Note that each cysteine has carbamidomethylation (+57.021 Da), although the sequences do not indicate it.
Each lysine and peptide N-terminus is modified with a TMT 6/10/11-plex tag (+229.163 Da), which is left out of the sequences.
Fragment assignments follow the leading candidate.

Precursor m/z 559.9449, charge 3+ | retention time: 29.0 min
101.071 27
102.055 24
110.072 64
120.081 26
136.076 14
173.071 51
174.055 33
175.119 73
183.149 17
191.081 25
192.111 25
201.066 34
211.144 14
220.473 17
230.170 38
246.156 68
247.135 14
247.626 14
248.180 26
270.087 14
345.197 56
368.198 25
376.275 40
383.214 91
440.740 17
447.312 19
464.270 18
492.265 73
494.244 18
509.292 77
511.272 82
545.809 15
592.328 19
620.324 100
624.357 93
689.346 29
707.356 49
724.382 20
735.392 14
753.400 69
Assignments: 175.119: y1; 246.156: y2; 383.214: y3; 192.111: y3++; 511.272: y4; 624.357: y5; 753.400: y6; 345.197: b1; 492.265: b2; 620.324: b3; 707.356: b4; 494.244: y4-NH3; 247.626: y4-NH3++; 735.392: y6-H2O; 368.198: y6-H2O++; 689.346: b4-H2O; 464.270: a2; 592.328: a3; 101.071: imm Q; 102.055: imm E; 110.072: imm H; 120.081: imm F; 230.170: intact tag
Peptide call: DFQSW[+31.9898]ELQHAR 90%
Elemental formula: C71[13C]4H109N20[15N]O23
Theoretical neutral mass: 1676.8110 Da
Mass error: +1.1 ppm
Matched intensity: 71%
Protein: Universal stress protein (DQK91_15740, A0A6P1ZDY6)
Neutral mass: 1676.813 Da
Residues whose order the peaks leave open: none

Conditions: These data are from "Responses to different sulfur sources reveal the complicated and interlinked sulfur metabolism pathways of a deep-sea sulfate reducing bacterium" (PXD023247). The sample was sourced from Oceanidesulfovibrio marinus. Experimental condition: run type: fraction series; strain: CS1; material: cells. The enzyme used for digestion was trypsin. The peptide ions were fragmented by HCD; the mass spectrometer was Q Exactive Plus.